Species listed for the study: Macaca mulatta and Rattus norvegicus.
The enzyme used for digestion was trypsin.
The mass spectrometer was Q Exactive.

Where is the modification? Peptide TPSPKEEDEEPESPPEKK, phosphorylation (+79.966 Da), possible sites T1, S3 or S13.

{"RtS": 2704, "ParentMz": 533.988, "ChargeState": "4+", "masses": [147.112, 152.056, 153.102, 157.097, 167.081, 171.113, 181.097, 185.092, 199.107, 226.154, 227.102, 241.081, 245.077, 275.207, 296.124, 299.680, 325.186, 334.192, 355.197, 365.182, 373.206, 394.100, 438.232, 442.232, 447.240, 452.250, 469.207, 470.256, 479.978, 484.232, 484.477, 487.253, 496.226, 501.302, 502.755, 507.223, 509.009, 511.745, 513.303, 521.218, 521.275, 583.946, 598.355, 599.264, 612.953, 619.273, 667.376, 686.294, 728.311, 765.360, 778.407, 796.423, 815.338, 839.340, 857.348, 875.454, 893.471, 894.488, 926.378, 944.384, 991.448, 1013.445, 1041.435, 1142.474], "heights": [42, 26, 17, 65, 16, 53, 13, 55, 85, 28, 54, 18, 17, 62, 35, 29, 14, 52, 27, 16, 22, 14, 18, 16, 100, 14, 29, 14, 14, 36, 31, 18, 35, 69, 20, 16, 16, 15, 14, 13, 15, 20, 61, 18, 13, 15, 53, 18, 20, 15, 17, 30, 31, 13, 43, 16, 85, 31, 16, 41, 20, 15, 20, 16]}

Localized to S13: TPSPKEEDEEPES[+79.9663]PPEKK. y8++ at 496.226, b9++ at 507.223 and y8 at 991.448 can be explained by S13 but not by S3. The site that agrees with b2 at 199.107, y8++ at 496.226 and y8 at 991.448 is S13 and not T1.

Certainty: 0.99
Annotated peaks:
447.240: y8-H3PO4++
893.471: y8-H3PO4
199.107: b2
501.302: y4
157.097: internal PS-CO
275.207: y2
598.355: y5
185.092: internal PS
227.102: internal EP
171.113: a2
667.376: y6-H3PO4
334.192: y6-H3PO4++
147.112: y1
496.226: y8++
796.423: y7-H3PO4
299.680: y5++
226.154: internal PK
355.197: internal PKE
991.448: y8
728.311: internal PKEEDE
599.264: internal PKEED
245.077: internal ED
442.232: internal SPKE
365.182: b4-H2O
167.081: internal PS-H2O
507.223: b9++
1142.474: b10
1013.445: b9
765.360: y6
394.100: internal PES[+79.9663]
452.250: internal PPEK
181.097: b2-H2O